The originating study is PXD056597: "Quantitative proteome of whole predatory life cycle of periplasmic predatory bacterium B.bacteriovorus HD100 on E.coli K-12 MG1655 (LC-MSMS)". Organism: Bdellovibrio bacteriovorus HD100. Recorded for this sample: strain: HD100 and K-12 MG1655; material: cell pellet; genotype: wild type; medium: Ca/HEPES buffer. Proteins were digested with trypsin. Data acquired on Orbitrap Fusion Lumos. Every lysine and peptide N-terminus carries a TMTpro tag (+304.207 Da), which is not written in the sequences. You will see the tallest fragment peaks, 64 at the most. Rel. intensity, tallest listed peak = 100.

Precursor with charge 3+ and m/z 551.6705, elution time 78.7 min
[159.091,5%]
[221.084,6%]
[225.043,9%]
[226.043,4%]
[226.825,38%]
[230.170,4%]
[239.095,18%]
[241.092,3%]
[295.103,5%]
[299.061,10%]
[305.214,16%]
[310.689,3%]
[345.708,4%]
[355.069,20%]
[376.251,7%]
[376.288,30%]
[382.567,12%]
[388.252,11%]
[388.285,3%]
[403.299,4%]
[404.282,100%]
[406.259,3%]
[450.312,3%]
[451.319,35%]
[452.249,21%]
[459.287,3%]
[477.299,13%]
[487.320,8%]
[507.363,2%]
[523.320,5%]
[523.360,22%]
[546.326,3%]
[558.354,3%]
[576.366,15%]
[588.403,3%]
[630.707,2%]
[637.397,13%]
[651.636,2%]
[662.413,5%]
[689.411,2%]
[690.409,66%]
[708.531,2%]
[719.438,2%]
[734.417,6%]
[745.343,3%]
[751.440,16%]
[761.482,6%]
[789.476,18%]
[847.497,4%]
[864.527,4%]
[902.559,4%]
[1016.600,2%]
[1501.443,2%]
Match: ATVNVLNWK (firm, 99%)
Molecular formula: C64[13C]14H127N15[15N]4O19; Calculated monoisotopic mass: 1651.9907 Da; Bond coverage: 8 of 8; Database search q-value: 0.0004; Protein match: Large ribosomal subunit protein uL4 (rplD, P61061)
Peak annotations: y1 (451.319); y2 (637.397); y3 (751.440); y4 (864.527); b1 (376.251); b2 (477.299); b3 (576.366); b4 (690.409); b5 (789.476); b6 (902.559); b7 (1016.600); y2-17^2 (310.689); y3-17 (734.417); y4-17 (847.497); b2-18 (459.287); b3-18 (558.354); a4 (662.413); a5 (761.482); W immonium (159.091); cleaved tag (305.214)